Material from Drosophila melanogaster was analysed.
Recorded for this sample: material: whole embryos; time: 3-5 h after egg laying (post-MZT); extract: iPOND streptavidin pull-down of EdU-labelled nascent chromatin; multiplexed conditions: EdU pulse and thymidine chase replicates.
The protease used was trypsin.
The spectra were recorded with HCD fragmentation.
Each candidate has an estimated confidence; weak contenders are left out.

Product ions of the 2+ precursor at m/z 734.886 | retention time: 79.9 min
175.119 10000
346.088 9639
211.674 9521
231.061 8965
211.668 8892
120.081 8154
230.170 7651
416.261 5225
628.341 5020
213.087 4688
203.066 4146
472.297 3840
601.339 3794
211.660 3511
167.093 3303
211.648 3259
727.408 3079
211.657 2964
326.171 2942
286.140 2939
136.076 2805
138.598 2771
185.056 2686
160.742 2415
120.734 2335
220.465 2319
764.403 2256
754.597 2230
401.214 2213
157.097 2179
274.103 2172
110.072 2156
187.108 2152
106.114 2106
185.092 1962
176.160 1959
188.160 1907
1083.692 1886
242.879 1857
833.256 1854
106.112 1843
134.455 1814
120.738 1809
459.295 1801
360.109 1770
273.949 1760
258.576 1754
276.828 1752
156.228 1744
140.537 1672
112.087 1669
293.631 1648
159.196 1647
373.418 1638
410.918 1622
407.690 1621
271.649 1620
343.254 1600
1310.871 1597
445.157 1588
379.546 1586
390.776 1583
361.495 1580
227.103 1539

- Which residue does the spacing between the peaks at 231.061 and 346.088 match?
  The spacing comes out at 115.027. That corresponds to aspartate (D), residue mass 115.027.

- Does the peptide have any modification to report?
  No.

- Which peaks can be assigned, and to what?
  {"y(1)+": 175.119, "y(3)+": 416.261, "y(5)+": 628.341, "y(6)+": 727.408, "b(2)+": 231.061, "b(3)+": 346.088, "b(4)+": 445.157, "a(2)+": 203.066, "DVA internal": 286.140, "PDL internal": 326.171, "immonium R-NH3": 112.087}

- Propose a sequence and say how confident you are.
  DDDVALIVPDLQR (99%)

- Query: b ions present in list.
  b2, b3 and b4.

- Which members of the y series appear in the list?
  y1, y3, y5 and y6.

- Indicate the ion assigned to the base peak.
  m/z 175.119: y(1)+, the last residue (R), charge 1+.

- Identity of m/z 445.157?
  The ion observed at m/z 445.157 is b(4)+. It represents the first 4 residues (DDDV), charge 1+.